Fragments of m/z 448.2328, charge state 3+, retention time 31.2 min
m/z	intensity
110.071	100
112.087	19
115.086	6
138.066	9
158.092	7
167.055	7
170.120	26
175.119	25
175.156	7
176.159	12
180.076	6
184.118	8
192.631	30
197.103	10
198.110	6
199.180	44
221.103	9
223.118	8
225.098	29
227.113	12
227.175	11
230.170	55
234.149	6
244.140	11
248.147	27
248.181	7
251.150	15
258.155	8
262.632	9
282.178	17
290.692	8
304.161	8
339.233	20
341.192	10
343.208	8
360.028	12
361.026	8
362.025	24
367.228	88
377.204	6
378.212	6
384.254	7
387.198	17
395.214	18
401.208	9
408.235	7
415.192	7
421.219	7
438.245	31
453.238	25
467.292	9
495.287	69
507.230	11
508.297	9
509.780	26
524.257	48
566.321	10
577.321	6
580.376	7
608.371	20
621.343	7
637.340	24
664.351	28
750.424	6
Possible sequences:
- [TMT6plex]-HQLIHT[Phospho]RE: low, 50%
- [TMT6plex]-HQIIHT[Phospho]RE: low, 50%
The I/L forms fit the peaks equally well.
Peak labels for the first candidate: imm H 110.071 | imm R-NH3 112.087 | b(1)++ 184.118 | tag ion 230.170 | b(2)++ 248.147 | y(4)-H3PO4++ 262.632 | y(2) 304.161 | a(1) 339.233 | b(1) 367.228 | y(3)-H3PO4 387.198 | a(2) 467.292 | b(2) 495.287 | y(4)-H3PO4 524.257 | a(3) 580.376 | b(3) 608.371 | y(5)-H3PO4 637.340 | y(6)-H3PO4 750.424

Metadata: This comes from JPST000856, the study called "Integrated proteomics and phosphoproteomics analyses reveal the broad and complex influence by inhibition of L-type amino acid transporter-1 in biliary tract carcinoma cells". Biological source: Homo sapiens. The sample: strain: KKU-100; material: biliary tract cancer cells; extract: IMAC phosphopeptide enrichment. Digestion enzyme: trypsin. The spectra were recorded on Q Exactive.